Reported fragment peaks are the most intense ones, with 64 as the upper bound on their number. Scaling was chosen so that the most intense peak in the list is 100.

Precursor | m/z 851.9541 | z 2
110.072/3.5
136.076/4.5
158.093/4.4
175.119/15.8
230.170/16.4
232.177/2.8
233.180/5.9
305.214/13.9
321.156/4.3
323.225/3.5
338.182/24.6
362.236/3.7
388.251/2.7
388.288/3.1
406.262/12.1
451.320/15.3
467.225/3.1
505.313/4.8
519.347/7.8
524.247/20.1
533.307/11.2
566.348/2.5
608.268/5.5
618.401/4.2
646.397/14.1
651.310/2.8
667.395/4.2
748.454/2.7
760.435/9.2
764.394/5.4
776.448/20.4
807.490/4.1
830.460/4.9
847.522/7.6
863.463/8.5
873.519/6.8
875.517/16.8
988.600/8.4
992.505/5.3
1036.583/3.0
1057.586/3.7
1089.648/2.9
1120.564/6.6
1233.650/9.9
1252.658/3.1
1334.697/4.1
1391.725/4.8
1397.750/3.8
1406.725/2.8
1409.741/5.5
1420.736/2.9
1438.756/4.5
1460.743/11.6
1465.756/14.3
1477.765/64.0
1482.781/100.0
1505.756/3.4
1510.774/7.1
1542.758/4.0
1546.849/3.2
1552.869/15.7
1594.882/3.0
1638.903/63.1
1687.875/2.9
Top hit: (+304.21)-TLQEVLTM(+15.99)EYR [99%]
Formula: C68[13C]7H124N16[15N]2O24S
Share of listed intensity explained: 29%
Protein: 3-hydroxyisobutyryl-CoA hydrolase, mitochondrial (HIBCH, Q6NVY1)
Location: 321-331
Stretches of unproven order: Q3-E4
Marked peaks: imm Y (136.076), y1-NH3 (158.093), y1 (175.119), tag ion (305.214), y2-NH3 (321.156), y2 (338.182), b1 (406.262), y3 (467.225), b2 (519.347), y5-CH4SO (651.310), a4 (748.454), y6-CH4SO (764.394), b4 (776.448), a5 (847.522), y7-CH4SO (863.463), b5 (875.517), b6 (988.600), y8-CH4SO (992.505), b7 (1089.648), y9-CH4SO (1120.564), y10-CH4SO (1233.650), b10-H2O (1510.774)

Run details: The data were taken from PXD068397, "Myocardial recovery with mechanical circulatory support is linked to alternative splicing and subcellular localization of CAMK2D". Source organism: Homo sapiens. Heart tissue reduced/alkylated (TCEP, chloroacetamide), SP3 Lys-C/trypsin digestion, TiO2 then Fe-NTA phosphopeptide enrichment, TMTpro labelling, high-pH reversed-phase fractionation into 12 fractions, nanoLC C18 on Q Exactive HF-X, DDA top15 HCD. Peptides were produced with trypsin as the protease. Run on Q Exactive HF-X. The peak lists were processed by MaxQuant, which moves fragments of known charge to their 1+ m/z.